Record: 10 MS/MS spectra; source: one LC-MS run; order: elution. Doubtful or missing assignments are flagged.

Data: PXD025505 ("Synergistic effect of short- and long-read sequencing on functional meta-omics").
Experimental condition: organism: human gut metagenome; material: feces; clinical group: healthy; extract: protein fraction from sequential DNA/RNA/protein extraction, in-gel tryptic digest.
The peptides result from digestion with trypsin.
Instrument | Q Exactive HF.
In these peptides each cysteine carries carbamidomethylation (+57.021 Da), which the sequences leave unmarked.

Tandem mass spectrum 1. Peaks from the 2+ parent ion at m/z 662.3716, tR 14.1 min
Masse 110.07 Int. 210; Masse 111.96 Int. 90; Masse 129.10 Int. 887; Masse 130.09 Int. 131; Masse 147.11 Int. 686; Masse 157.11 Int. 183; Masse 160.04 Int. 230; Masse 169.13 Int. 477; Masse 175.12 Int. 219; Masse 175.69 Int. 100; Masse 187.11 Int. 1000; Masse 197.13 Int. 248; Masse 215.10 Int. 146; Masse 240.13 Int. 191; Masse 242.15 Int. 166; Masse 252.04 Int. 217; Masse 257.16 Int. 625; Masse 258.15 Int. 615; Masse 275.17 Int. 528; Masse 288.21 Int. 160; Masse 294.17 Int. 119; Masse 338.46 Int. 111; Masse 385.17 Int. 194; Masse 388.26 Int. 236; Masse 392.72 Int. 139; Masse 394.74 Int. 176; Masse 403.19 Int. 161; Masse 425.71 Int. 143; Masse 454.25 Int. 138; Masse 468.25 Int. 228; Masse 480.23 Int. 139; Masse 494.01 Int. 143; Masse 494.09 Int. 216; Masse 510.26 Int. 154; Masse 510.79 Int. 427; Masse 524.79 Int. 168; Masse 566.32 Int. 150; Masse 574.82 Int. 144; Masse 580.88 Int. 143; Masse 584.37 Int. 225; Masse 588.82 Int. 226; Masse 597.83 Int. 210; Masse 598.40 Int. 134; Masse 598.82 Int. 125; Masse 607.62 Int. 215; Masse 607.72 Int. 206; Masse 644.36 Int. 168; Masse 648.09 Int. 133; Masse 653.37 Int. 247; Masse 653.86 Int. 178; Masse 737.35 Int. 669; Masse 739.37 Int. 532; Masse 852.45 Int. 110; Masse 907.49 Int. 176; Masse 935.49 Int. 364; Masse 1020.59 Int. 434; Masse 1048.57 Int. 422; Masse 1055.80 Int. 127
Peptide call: RHGEMKPVIQK selected as M+1 (99%)
Modified residues: none
Theoretical neutral mass: 1321.7289 Da
Matched intensity: 44%
Cleavages seen: 6 of 10
Precursor neutral mass: 1322.729 Da (M+1 peak)
Fragment annotation:
* 147.11 = y1
* 275.17 = y2
* 388.26 = y3
* 584.37 = y5
* 294.17 = b2
* 480.23 = b4
* 739.37 = b6
* 935.49 = b8
* 468.25 = b8++
* 1048.57 = b9
* 524.79 = b9++
* 588.82 = b10++
* 129.10 = y1-H2O
* 130.09 = y1-NH3
* 257.16 = y2-H2O
* 258.15 = y2-NH3
* 574.82 = y10-H2O++
* 653.37 = prec-NH3++
* 110.07 = H immonium

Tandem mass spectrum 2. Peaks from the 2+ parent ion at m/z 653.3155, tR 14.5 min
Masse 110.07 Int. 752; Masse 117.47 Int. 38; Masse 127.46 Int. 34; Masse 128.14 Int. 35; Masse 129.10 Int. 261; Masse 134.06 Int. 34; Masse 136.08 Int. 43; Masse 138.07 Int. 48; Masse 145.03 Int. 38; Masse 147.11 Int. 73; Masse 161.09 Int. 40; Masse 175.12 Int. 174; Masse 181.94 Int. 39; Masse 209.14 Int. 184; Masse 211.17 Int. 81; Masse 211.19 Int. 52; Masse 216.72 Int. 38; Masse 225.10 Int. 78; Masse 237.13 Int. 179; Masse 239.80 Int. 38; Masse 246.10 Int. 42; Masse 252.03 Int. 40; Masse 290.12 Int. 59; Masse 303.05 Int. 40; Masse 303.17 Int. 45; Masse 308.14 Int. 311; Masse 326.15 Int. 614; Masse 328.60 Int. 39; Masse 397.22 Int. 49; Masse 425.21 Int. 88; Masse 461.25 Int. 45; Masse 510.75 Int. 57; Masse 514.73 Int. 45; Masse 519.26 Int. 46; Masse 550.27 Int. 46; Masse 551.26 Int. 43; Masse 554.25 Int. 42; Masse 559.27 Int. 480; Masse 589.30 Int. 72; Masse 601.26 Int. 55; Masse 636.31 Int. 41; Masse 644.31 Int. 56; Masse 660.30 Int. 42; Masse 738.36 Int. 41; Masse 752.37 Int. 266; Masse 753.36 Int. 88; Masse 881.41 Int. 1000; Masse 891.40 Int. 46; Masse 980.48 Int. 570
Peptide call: TSHVEYQTANR (99%)
Modified residues: none
Theoretical neutral mass: 1304.6109 Da
Matched intensity: 76%
Cleavages seen: 7 of 10
Precursor neutral mass: 1304.616 Da
Fragment annotation:
* 175.12 = y1
* 461.25 = y4
* 589.30 = y5
* 752.37 = y6
* 881.41 = y7
* 980.48 = y8
* 559.27 = y9++
* 326.15 = b3
* 425.21 = b4
* 554.25 = b5
* 550.27 = y9-H2O++
* 308.14 = b3-H2O
* 161.09 = a2
* 397.22 = a4
* 644.31 = prec-H2O++
* 209.14 = internal HV-CO
* 225.10 = internal SH
* 237.13 = internal HV
* 110.07 = H immonium
* 136.08 = Y immonium

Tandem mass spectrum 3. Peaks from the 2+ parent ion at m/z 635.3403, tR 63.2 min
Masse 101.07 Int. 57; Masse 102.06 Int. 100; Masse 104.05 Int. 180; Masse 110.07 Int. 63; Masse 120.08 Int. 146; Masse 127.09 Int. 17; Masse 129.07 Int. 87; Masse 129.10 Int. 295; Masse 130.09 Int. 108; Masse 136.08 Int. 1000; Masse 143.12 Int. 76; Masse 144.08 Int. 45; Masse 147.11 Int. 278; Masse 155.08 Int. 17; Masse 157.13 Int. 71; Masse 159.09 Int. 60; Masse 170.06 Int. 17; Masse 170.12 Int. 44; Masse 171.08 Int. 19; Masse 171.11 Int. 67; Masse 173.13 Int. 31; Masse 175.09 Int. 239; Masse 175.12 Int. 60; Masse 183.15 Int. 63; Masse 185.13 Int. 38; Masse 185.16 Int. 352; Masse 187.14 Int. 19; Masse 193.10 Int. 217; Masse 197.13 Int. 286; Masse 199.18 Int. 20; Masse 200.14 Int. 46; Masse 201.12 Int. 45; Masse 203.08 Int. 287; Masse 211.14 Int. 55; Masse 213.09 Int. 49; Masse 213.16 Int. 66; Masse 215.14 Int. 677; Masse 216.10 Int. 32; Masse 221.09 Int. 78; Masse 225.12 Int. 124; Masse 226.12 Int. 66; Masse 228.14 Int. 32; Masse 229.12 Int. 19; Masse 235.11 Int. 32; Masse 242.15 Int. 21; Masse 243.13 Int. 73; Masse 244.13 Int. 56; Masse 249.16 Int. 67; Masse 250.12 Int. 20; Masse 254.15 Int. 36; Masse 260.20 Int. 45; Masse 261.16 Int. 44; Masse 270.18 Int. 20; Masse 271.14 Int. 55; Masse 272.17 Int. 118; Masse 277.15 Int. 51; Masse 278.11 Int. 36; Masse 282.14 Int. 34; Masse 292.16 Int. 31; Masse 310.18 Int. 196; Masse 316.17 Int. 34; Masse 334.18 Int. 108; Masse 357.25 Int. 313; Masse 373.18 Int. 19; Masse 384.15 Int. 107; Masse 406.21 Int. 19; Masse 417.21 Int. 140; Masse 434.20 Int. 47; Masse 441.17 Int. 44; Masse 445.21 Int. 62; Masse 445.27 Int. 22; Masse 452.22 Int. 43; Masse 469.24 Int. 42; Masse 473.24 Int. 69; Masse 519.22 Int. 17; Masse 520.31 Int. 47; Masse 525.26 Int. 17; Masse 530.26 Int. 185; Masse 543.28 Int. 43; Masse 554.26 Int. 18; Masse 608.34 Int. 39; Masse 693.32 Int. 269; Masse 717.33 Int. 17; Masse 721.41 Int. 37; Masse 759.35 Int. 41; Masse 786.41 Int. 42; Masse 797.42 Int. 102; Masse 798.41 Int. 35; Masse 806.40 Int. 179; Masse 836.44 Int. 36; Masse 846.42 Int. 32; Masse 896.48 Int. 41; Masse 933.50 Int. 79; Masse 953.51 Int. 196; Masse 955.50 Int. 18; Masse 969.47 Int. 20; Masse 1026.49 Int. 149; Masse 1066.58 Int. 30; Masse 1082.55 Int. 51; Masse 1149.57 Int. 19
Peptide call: MAVGLNYYPIK selected as M+1 (99%)
Modified residues: none
Theoretical neutral mass: 1267.6635 Da
Matched intensity: 32%
Cleavages seen: 6 of 10
Precursor neutral mass: 1268.666 Da (M+1 peak)
Fragment annotation:
* 147.11 = y1
* 260.20 = y2
* 357.25 = y3
* 520.31 = y4
* 797.42 = y6
* 203.08 = b2
* 129.10 = y1-H2O
* 130.09 = y1-NH3
* 175.09 = a2
* 228.14 = internal AVG
* 270.18 = internal VGL
* 441.17 = internal NYY
* 554.26 = internal LNYY
* 104.05 = M immonium
* 136.08 = Y immonium

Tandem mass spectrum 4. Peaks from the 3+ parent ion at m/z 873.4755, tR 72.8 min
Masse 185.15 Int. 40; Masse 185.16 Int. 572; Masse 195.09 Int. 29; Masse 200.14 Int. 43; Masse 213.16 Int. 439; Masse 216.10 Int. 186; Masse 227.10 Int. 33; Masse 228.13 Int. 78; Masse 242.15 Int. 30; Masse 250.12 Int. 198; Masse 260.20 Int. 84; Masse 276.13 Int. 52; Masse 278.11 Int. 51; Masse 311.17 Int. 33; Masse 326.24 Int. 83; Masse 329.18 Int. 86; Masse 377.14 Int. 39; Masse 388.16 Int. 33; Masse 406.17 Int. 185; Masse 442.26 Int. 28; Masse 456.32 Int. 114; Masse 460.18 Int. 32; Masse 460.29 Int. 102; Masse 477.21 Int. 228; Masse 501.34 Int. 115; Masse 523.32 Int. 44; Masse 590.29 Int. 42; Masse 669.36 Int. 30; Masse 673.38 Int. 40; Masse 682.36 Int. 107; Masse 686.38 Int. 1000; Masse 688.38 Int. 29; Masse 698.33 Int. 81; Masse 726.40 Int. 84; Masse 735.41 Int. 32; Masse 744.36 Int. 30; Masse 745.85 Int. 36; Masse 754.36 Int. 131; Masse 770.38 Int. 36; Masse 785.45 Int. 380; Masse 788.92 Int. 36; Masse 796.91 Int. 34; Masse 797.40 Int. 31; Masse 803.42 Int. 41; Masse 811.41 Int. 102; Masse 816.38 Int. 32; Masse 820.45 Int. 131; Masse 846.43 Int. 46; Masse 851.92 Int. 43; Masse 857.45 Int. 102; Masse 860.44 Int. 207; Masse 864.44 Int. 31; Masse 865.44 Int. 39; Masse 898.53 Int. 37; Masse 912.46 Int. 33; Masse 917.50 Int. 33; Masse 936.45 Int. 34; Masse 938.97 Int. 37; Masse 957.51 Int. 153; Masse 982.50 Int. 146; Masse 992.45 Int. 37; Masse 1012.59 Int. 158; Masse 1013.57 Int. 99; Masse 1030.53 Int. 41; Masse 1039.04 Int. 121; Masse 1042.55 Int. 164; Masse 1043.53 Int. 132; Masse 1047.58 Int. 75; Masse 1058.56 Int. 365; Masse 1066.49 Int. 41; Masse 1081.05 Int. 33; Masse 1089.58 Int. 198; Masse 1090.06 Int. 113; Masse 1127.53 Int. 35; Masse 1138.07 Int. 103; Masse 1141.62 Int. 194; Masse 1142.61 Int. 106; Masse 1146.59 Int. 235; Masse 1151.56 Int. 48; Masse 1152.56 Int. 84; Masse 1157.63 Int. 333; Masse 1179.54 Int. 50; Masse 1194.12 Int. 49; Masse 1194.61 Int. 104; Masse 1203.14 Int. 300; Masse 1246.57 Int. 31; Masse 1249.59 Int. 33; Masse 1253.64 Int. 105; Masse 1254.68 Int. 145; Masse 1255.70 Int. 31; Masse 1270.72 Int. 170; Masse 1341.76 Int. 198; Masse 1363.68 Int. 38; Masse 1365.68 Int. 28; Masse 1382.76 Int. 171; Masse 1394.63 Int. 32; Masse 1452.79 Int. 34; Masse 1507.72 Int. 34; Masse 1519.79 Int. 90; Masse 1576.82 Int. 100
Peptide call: IVLNTISYHGHGAIENIVPELTAR selected as M+1 (99%)
Modified residues: none
Theoretical neutral mass: 2616.4024 Da
Matched intensity: 57%
Cleavages seen: 17 of 23
Precursor neutral mass: 2617.405 Da (M+1 peak)
Fragment annotation:
* 460.29 = y4
* 686.38 = y6
* 785.45 = y7
* 898.53 = y8
* 1012.59 = y9
* 1141.62 = y10
* 1254.68 = y11
* 1382.76 = y13
* 1519.79 = y14
* 1576.82 = y15
* 788.92 = y15++
* 857.45 = y16++
* 938.97 = y17++
* 982.50 = y18++
* 1039.04 = y19++
* 1089.58 = y20++
* 1146.59 = y21++
* 1203.14 = y22++
* 213.16 = b2
* 326.24 = b3
* 682.36 = b13++
* 803.42 = b15++
* 860.44 = b16++
* 669.36 = y6-NH3
* 1030.53 = y19-NH3++
* 1081.05 = y20-NH3++
* 1138.07 = y21-NH3++
* 1194.12 = y22-H2O++
* 1194.61 = y22-NH3++
* 523.32 = b5-H2O
* 851.92 = b16-NH3++
* 957.51 = b18-H2O++
* 185.16 = a2
* 195.09 = internal HG
* 200.14 = internal LN-CO
* 216.10 = internal NT
* 227.10 = internal PE
* 228.13 = internal LN
* 242.15 = internal GAI
* 311.17 = internal LNT-H2O
* 329.18 = internal LNT
* 388.16 = internal SYH
* 442.26 = internal LNTI

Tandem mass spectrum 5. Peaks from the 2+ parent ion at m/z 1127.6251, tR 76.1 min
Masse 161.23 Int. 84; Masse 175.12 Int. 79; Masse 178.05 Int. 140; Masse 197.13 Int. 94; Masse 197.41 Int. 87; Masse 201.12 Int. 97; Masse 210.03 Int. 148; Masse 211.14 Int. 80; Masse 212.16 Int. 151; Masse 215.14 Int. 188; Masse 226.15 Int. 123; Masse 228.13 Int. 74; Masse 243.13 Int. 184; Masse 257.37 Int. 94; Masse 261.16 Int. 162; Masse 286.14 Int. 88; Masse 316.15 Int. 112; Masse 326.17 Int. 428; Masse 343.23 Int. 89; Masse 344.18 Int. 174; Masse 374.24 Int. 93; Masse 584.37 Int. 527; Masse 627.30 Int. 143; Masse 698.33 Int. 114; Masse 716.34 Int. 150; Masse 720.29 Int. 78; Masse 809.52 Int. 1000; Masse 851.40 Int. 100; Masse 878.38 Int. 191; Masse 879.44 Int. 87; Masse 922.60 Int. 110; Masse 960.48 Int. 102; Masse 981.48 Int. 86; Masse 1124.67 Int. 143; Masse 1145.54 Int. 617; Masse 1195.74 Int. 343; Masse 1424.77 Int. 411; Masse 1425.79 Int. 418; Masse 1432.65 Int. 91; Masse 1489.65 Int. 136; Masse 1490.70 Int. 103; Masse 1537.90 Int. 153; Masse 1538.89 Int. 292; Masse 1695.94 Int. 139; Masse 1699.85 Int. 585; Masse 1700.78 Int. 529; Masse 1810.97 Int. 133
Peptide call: EITVDSALNDATTLPKPILNK selected as M+1 (98%)
Modified residues: none
Theoretical neutral mass: 2252.2264 Da
Matched intensity: 50%
Cleavages seen: 11 of 20
Precursor neutral mass: 2253.236 Da (M+1 peak)
Fragment annotation:
* 261.16 = y2
* 374.24 = y3
* 584.37 = y5
* 809.52 = y7
* 922.60 = y8
* 1195.74 = y11
* 1537.90 = y14
* 1695.94 = y16
* 1810.97 = y17
* 243.13 = b2
* 344.18 = b3
* 716.34 = b7
* 326.17 = b3-H2O
* 627.30 = b6-H2O
* 698.33 = b7-H2O
* 215.14 = a2
* 201.12 = internal TV
* 211.14 = internal LP
* 226.15 = internal PK
* 228.13 = internal LN
* 316.15 = internal TVD
* 1538.89 = y14 isotope

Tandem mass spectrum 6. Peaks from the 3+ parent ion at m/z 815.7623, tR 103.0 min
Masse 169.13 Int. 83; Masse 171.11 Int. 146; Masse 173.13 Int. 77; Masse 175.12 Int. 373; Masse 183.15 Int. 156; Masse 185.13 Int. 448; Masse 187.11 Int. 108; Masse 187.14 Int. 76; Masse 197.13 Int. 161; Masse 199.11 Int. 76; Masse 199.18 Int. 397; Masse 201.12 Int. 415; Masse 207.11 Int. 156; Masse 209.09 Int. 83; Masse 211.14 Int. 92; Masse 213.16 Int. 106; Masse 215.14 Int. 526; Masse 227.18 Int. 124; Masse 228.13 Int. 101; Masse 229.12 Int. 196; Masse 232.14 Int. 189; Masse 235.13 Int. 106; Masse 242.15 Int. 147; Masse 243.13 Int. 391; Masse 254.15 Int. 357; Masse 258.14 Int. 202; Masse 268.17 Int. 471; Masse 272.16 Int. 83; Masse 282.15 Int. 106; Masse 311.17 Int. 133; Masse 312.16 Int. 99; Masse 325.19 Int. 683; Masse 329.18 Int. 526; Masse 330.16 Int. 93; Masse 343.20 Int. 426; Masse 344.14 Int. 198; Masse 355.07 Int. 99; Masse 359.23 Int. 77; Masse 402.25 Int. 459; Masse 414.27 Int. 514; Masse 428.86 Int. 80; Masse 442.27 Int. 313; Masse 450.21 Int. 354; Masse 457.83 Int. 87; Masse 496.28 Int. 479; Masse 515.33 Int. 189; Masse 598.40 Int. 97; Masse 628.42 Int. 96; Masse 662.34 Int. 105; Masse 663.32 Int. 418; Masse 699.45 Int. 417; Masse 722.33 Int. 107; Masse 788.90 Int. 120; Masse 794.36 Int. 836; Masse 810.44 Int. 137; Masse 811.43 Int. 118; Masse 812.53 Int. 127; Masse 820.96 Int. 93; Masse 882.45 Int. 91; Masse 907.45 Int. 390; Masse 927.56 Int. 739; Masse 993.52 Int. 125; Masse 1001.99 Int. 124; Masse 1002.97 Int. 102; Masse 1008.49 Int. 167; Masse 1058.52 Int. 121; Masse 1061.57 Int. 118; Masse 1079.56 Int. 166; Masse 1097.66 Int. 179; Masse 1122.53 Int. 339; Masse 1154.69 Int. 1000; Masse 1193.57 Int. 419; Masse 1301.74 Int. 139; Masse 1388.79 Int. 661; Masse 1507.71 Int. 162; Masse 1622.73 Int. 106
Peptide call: AISAVPGIIDGSGIANTLMNVGSMR selected as M+1 (99%)
Modified residues: none
Theoretical neutral mass: 2443.2563 Da
Matched intensity: 45%
Cleavages seen: 13 of 24
Precursor neutral mass: 2444.265 Da (M+1 peak)
Fragment annotation:
* 175.12 = y1
* 450.21 = y4
* 663.32 = y6
* 794.36 = y7
* 907.45 = y8
* 1008.49 = y9
* 1122.53 = y10
* 1193.57 = y11
* 1507.71 = y15
* 1001.99 = y20++
* 185.13 = b2
* 272.16 = b3
* 343.20 = b4
* 442.27 = b5
* 254.15 = b3-H2O
* 325.19 = b4-H2O
* 414.27 = a5
* 242.15 = internal GIA
* 258.14 = internal SAV
* 268.17 = internal AVP
* 311.17 = internal NTL-H2O
* 329.18 = internal NTL
* 496.28 = internal PGIID

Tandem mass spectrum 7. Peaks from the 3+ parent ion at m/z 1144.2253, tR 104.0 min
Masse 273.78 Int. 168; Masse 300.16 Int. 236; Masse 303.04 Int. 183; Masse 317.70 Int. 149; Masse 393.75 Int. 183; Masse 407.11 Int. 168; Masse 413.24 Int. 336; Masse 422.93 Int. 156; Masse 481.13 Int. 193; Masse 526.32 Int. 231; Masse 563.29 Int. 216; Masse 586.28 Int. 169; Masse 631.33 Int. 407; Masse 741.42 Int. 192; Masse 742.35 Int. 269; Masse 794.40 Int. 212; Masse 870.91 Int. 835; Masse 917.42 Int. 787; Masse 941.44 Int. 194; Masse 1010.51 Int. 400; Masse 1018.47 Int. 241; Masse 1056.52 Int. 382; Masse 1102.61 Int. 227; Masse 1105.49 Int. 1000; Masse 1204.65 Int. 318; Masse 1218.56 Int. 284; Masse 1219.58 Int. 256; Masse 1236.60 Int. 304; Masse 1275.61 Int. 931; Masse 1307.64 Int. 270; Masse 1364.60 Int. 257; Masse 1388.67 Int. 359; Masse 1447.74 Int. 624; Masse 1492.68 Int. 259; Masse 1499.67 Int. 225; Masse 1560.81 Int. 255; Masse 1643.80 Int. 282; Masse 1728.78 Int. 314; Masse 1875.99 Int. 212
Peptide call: TPNGVLCSQVGEGIDNVATELGLSTGNDWGVNR selected as M+1 (85%)
Modified residues: only the fixed ones
Theoretical neutral mass: 3428.6267 Da
Matched intensity: 39%
Cleavages seen: 8 of 32
Precursor neutral mass: 3429.654 Da (M+1 peak)
Fragment annotation:
* 631.33 = y5
* 917.42 = y8
* 1018.47 = y9
* 1105.49 = y10
* 1275.61 = y12
* 1388.67 = y13
* 742.35 = b7
* 1056.52 = b10
* 300.16 = internal EGI
* 413.24 = internal ELGL

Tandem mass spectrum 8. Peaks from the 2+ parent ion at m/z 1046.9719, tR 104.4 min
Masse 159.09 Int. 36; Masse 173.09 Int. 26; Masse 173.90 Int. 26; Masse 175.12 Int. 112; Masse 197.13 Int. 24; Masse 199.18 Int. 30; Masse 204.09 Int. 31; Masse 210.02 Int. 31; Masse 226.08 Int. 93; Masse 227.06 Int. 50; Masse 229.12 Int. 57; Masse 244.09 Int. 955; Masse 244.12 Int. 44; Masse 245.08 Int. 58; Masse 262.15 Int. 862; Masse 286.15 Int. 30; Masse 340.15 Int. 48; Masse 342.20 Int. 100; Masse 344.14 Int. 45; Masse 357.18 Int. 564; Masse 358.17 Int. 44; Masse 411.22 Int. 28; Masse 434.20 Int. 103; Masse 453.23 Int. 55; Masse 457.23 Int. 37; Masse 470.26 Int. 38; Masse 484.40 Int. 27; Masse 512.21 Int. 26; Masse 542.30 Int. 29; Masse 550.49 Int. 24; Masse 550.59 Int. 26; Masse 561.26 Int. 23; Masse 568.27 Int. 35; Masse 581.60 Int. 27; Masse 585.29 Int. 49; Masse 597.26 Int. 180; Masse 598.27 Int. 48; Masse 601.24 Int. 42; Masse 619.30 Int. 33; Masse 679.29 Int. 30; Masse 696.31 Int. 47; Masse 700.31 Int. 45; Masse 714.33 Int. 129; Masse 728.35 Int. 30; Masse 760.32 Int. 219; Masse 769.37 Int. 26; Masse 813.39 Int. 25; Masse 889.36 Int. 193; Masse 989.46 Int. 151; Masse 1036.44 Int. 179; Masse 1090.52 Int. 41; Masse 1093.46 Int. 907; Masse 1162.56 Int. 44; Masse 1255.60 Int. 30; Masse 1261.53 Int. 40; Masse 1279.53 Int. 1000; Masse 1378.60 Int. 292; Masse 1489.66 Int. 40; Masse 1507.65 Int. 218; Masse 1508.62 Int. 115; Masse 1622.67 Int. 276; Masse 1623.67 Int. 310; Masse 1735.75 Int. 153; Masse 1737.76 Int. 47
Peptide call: DQLLDEVWGFEYYGDSR selected as M+1 (99%)
Modified residues: none
Theoretical neutral mass: 2090.9222 Da
Matched intensity: 86%
Cleavages seen: 14 of 16
Precursor neutral mass: 2091.929 Da (M+1 peak)
Fragment annotation:
* 175.12 = y1
* 262.15 = y2
* 434.20 = y4
* 597.26 = y5
* 760.32 = y6
* 889.36 = y7
* 1036.44 = y8
* 1093.46 = y9
* 1279.53 = y10
* 1378.60 = y11
* 1507.65 = y12
* 1622.67 = y13
* 1735.75 = y14
* 244.09 = b2
* 357.18 = b3
* 470.26 = b4
* 585.29 = b5
* 714.33 = b6
* 813.39 = b7
* 1261.53 = y10-H2O
* 226.08 = b2-H2O
* 227.06 = b2-NH3
* 340.15 = b3-NH3
* 453.23 = b4-NH3
* 568.27 = b5-NH3
* 696.31 = b6-H2O
* 229.12 = internal LD
* 245.08 = internal DE
* 342.20 = internal LLD
* 344.14 = internal DEV
* 457.23 = internal LDEV
* 159.09 = W immonium
* 1623.67 = y13 isotope

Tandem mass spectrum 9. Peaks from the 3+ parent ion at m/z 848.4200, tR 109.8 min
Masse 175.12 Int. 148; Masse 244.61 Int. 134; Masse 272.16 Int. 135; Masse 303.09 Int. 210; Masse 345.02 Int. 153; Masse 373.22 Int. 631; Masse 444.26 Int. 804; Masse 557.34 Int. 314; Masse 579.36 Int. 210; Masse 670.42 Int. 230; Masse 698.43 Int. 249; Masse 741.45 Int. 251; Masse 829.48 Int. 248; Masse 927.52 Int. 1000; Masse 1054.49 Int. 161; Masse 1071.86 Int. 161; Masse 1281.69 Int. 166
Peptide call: ESLDTYYEELGTTLGEALLAPTR selected as M+1 (90%)
Modified residues: none
Theoretical neutral mass: 2541.2486 Da
Matched intensity: 60%
Cleavages seen: 6 of 22
Precursor neutral mass: 2542.238 Da (M+1 peak)
Fragment annotation:
* 175.12 = y1
* 373.22 = y3
* 444.26 = y4
* 557.34 = y5
* 670.42 = y6
* 927.52 = y9

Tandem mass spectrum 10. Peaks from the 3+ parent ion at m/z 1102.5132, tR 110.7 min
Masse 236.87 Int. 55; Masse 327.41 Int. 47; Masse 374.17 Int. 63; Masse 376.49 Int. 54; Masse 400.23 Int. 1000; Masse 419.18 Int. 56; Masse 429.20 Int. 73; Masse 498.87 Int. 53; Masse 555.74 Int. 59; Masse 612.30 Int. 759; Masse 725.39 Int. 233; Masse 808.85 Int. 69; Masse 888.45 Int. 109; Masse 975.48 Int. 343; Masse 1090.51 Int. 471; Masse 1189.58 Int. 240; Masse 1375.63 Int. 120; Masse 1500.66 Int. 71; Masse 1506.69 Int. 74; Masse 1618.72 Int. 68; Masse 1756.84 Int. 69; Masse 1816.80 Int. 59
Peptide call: ALEDPNGEWGDKIMELMDAVDSYIPDPQR selected as M+1 (75%); or ALEDPN(+0.98)GEWGDKIMELMDAVDSYIPDPQR (15%)
Precursor neutral mass: 3304.518 Da (M+1 peak)
Fragment annotation (top candidate):
* 400.23 = y3
* 612.30 = y5
* 725.39 = y6
* 888.45 = y7
* 975.48 = y8
* 1090.51 = y9
* 1189.58 = y10
* 1375.63 = y12
* 1506.69 = y13
* 429.20 = b4
* 374.17 = internal IME